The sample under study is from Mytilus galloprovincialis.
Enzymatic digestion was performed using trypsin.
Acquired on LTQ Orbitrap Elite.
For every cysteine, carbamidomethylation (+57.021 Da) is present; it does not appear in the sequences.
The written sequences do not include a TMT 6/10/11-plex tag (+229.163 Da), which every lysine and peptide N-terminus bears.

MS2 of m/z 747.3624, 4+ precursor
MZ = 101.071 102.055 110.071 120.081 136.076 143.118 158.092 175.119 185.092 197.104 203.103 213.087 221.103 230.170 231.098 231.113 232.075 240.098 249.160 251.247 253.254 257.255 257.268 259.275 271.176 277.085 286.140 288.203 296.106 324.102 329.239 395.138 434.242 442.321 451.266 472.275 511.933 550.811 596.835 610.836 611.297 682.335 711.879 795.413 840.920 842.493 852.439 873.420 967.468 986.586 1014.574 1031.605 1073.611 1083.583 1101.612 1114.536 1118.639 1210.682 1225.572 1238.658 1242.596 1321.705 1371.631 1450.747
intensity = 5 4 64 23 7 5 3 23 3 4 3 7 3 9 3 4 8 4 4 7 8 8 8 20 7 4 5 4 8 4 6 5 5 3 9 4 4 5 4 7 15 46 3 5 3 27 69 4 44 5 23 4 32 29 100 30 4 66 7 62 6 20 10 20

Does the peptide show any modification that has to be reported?
Yes. Reportable: oxidation on M10.

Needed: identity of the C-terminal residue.
That is arginine (R).

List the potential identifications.
1. VLREDTASHM(+15.99)ETEQFDGIACYLR (prob. 0.99)

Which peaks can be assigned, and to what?
y1 at 175.119 | y2 at 288.203 | y3 at 451.266 | y4 at 611.297 | y5 at 682.335 | y6 at 795.413 | y7 at 852.439 | y8 at 967.468 | y9 at 1114.536 | y10 at 1242.596 | y11 at 1371.631 | b1 at 329.239 | b2 at 442.321 | b5 at 842.493 | b6++ at 472.275 | b7 at 1014.574 | b8 at 1101.612 | b9 at 1238.658 | y1-NH3 at 158.092 | y2-NH3 at 271.176 | y3-NH3 at 434.242 | y10-NH3 at 1225.572 | b9-H2O++ at 610.836 | b10-CH4SO at 1321.705 | b11-CH4SO at 1450.747 | a7 at 986.586 | a8 at 1073.611 | a9 at 1210.682 | internal ET-CO at 203.103 | internal ET-H2O at 213.087 | internal ET at 231.098 | internal AC at 232.075 | internal M(+15.99)E at 277.085 | internal DGI at 286.140 | internal CY-CO at 296.106 | internal CY at 324.102 | internal ACY at 395.138 | imm Q at 101.071 | imm E at 102.055 | imm H at 110.071 | imm F at 120.081 | imm Y at 136.076 | tag ion at 230.170